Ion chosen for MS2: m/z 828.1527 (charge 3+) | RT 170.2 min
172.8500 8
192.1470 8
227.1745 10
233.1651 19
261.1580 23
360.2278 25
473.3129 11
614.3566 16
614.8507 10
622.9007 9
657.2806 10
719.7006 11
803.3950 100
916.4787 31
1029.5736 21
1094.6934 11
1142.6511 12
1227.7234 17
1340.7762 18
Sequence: FLVLPNLGPYLLLLLPEMGLEK
How sure: 0.90
Chemical formula: C121H196N24O29S; Share of listed intensity explained: 77%
Peaks accounted for: LL internal 227.1745, a2 233.1651, b2 261.1580, b3 360.2278, b4 473.3129, y7 803.3950, y8 916.4787, y9 1029.5736, y10 1142.6511, b11 1227.7234, b12 1340.7762

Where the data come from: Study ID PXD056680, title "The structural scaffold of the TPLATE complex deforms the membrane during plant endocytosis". Biological source: Arabidopsis thaliana. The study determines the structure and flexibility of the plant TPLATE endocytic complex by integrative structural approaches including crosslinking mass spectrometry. The peptides result from digestion with trypsin.